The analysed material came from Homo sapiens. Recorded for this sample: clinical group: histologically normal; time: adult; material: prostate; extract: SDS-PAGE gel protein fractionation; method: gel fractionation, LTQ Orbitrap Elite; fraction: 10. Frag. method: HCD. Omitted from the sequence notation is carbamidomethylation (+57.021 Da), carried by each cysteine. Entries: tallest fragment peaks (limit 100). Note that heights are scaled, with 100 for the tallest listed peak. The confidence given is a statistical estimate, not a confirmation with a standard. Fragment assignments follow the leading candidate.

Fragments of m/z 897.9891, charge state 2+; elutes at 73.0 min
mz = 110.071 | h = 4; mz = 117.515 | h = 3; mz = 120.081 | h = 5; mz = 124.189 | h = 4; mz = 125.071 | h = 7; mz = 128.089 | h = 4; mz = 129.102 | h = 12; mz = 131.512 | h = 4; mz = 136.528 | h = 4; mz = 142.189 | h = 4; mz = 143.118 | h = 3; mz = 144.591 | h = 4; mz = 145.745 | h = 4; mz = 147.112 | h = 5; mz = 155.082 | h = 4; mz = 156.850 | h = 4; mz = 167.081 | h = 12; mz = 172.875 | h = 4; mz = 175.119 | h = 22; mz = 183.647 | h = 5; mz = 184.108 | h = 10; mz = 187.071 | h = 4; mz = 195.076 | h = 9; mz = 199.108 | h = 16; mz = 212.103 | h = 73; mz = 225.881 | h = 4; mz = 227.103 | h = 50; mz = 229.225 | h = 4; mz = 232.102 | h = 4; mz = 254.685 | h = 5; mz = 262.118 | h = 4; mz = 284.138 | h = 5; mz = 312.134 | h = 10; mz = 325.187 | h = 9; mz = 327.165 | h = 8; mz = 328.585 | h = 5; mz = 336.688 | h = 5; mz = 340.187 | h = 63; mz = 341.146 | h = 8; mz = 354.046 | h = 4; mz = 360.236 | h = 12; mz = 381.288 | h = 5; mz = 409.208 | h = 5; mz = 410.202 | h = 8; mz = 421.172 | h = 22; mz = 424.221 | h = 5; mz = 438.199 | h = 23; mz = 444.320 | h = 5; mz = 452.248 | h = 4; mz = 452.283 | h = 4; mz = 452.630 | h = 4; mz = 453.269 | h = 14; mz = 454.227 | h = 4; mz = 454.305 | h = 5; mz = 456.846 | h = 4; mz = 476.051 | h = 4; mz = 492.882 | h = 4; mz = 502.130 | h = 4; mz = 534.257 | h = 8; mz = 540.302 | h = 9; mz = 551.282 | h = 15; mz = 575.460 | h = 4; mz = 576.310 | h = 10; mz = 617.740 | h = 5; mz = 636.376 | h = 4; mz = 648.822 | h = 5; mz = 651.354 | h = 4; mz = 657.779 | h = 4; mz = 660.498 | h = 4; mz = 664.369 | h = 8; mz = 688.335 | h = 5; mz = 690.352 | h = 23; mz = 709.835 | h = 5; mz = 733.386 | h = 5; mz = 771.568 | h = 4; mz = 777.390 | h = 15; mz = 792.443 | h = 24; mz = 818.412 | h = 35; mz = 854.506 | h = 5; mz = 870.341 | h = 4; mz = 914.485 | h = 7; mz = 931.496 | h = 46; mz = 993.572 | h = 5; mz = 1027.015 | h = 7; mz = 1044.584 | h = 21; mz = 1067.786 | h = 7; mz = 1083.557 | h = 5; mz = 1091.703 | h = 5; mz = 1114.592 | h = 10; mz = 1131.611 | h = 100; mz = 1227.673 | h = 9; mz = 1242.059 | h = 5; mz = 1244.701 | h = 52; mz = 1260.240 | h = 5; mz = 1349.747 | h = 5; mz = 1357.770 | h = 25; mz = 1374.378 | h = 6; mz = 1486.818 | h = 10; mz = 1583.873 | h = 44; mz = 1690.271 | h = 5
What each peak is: 1131.611 is y10+, 212.103 is b2+, 340.187 is internal PEL, 1244.701 is y11+, 227.103 is internal PE, 931.496 is y8+, 1583.873 is y14+, 818.412 is y7+, 1357.770 is y12+, 792.443 is y14++, 690.352 is y6+, 438.199 is b4+, 175.119 is y1+, 421.172 is b4-NH3+, 1044.584 is y9+, 199.108 is internal PE-CO, 551.282 is b5+, 453.269 is internal PELL, 360.236 is y3+, 1114.592 is y10-NH3+, 184.108 is a2+, 1486.818 is y13+, 576.310 is y5+, 1227.673 is y11-NH3+, 540.302 is internal PELLS, 195.076 is b2-NH3+, 410.202 is a4+, 534.257 is b5-NH3+, 664.369 is b6+, 341.146 is internal NPE, 733.386 is b7-H2O+, 187.071 is internal EG, 454.227 is internal NPEL, 636.376 is a6+
Best candidate: PNPELLSLLQNSEGKR
Match confidence: 99%
Modifications: none
Molecular formula: C77H131N23O26
Calculated mass: 1793.9636 Da
Matched intensity: 70%
Backbone bonds with an ion: 12 of 15
Residues whose order the peaks leave open: P1-N2, S12-E13, G14-K15